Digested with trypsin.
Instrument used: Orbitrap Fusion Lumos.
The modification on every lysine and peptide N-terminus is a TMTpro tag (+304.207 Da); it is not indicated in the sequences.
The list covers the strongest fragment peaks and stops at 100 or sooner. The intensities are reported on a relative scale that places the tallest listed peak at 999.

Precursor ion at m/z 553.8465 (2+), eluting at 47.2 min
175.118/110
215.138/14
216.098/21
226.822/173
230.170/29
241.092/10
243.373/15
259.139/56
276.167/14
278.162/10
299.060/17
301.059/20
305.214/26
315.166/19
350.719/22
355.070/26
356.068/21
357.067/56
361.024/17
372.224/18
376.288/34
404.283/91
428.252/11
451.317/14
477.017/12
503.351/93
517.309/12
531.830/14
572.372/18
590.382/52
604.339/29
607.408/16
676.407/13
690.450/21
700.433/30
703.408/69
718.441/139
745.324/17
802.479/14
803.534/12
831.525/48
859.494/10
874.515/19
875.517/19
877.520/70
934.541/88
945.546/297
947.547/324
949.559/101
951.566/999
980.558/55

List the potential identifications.
VVSQITR, 0.99

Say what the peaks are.
175.118 (y1+) | 259.139 (y2-NH3+) | 276.167 (y2+) | 305.214 (intact tag) | 315.166 (int. VSQ) | 372.224 (y3-NH3+) | 376.288 (a1+) | 404.283 (b1+) | 428.252 (int. VSQI) | 503.351 (b2+) | 517.309 (y4+) | 572.372 (b3-H2O+) | 590.382 (b3+) | 604.339 (y5+) | 690.450 (a4+) | 700.433 (b4-H2O+) | 703.408 (y6+) | 718.441 (b4+) | 803.534 (a5+) | 831.525 (b5+)

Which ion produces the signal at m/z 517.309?
m/z 517.309 is identified as y4+, representing the last 4 residues (QITR), charge 1+.

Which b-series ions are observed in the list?
b1, b2, b3, b4 and b5.

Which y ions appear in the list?
y1, y2, y4, y5 and y6.